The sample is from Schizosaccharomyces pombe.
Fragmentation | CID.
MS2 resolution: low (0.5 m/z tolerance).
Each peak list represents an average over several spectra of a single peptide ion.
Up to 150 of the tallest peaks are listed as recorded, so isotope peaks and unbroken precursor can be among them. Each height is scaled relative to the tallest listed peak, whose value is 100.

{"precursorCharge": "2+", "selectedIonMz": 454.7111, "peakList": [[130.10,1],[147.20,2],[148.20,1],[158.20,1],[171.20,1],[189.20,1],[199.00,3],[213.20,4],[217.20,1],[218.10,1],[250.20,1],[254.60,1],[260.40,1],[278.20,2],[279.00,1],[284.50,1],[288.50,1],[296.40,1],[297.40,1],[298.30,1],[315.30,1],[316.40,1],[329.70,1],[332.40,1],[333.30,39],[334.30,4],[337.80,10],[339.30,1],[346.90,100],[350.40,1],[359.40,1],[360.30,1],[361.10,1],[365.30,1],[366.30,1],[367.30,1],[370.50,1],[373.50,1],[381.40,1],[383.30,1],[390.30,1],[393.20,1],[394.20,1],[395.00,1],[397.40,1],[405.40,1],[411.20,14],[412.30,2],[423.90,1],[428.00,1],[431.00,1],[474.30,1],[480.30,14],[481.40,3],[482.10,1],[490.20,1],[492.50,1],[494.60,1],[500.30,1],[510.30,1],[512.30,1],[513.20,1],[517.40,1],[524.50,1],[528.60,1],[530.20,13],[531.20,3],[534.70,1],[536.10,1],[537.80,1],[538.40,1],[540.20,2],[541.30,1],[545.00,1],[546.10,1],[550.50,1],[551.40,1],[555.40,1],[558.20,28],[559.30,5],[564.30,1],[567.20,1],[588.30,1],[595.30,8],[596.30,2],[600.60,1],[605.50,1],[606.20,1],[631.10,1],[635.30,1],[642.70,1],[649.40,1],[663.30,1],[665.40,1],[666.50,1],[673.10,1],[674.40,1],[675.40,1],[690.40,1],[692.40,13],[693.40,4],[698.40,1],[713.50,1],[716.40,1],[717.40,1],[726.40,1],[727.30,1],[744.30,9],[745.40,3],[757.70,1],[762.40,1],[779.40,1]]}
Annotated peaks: [(147.20, "y1"), (333.30, "y2"), (480.30, "y3"), (595.30, "y4"), (692.40, "y5"), (346.90, "y5++"), (337.80, "y5-H2O++"), (199.00, "b2-H2O"), (411.20, "b4-H2O"), (558.20, "b5-H2O"), (744.30, "b6-H2O"), (412.30, "b4-H2O 13C"), (481.40, "y3 13C"), (596.30, "y4 13C"), (693.40, "y5 13C"), (745.40, "b6-H2O 13C")]
Assignment: ESPDFWK
How sure: 0.99
Close rivals: none in contention
Modified residues: none | Calculated mass: 907.4076 Da | Explained intensity: 79% | From protein: 40 kDa peptidyl-prolyl cis-trans isomerase (wis2, Q11004) | Order not shown by the fragments: E1-S2